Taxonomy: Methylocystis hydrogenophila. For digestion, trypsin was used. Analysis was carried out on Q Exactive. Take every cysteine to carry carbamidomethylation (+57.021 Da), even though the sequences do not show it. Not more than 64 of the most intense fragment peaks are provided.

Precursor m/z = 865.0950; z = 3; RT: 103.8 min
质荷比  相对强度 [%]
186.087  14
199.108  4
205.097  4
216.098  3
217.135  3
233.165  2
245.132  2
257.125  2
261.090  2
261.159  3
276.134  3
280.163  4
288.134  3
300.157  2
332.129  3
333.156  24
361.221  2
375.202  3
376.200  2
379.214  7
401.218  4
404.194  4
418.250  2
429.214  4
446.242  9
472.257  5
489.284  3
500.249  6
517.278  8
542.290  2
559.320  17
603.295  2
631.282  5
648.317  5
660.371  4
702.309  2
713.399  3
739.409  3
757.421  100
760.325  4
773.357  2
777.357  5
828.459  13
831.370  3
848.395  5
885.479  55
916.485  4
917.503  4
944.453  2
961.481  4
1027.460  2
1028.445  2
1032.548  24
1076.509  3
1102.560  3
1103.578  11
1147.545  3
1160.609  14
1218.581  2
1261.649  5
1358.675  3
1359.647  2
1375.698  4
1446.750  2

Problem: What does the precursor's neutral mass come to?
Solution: 2592.263 Da, which is the difference m/z − 1.00728 multiplied by 3.

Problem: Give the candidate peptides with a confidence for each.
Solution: ANFLAMEALDAANTGAFGAPTPTSVR (confident)

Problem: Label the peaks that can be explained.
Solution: 361.221 = y3, 559.320 = y5, 280.163 = y5++, 660.371 = y6, 757.421 = y7, 379.214 = y7++, 828.459 = y8, 885.479 = y9, 1032.548 = y10, 1103.578 = y11, 1160.609 = y12, 1261.649 = y13, 1375.698 = y14, 186.087 = b2, 333.156 = b3, 446.242 = b4, 517.278 = b5, 648.317 = b6, 777.357 = b7, 848.395 = b8, 961.481 = b9, 1076.509 = b10, 1147.545 = b11, 1218.581 = b12, 542.290 = y5-NH3, 739.409 = y7-H2O, 1358.675 = y14-NH3, 429.214 = b4-NH3, 500.249 = b5-NH3, 831.370 = b8-NH3, 944.453 = b9-NH3, 489.284 = a5, 199.108 = int(PT), 205.097 = int(FG), 216.098 = int(NT), 233.165 = int(FL-CO), 257.125 = int(AAN), 261.090 = int(ME), 261.159 = int(FL), 276.134 = int(GAF), 300.157 = int(ALD), 332.129 = int(AME), 375.202 = int(NFL)